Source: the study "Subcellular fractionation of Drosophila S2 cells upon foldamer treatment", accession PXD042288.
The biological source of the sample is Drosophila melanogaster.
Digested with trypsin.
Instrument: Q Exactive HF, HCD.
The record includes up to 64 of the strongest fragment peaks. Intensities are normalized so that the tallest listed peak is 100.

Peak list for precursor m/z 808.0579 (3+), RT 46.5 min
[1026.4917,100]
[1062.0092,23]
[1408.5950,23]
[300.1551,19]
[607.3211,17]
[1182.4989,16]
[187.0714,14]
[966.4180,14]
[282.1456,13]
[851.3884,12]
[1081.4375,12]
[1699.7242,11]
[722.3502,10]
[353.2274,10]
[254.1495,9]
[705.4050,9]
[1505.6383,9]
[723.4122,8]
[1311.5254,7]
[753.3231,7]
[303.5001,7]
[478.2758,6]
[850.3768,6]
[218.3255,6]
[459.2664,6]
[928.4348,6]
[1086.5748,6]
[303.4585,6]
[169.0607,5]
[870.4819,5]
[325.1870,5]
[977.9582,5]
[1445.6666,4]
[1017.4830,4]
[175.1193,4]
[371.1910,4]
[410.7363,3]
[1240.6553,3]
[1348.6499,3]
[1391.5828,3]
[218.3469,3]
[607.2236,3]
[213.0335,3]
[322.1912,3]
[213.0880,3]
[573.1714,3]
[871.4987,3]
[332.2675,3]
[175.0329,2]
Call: EGLAPVRPPPPETDDEDEGVFR (0.99)
Calculated monoisotopic mass: 2421.1448 Da | Precursor error: +2.9 ppm | Protein match: Vinculin (Vinc, O46037) | Taxon: Drosophila melanogaster | Neutral mass: 2421.152 Da
Fragment annotation:
1026.4917,y18^2
1062.0092,y19^2
1408.5950,y12
300.1551,b3
607.3211,y5
1182.4989,y10
187.0714,b2
966.4180,y8
282.1456,b3-H2O
851.3884,y7
1081.4375,y9
1699.7242,y15
722.3502,y6
353.2274,int. PVR
705.4050,b7-H2O
1505.6383,y13
723.4122,b7
1311.5254,y11
753.3231,y13^2
478.2758,y4
850.3768,y15^2
459.2664,b9^2
928.4348,y16^2
169.0607,b2-H2O
977.9582,y17^2
1017.4830,y18-H2O^2
175.1193,y1
371.1910,b4
410.7363,b8^2
1240.6553,b12
1391.5828,y12-NH3
322.1912,y2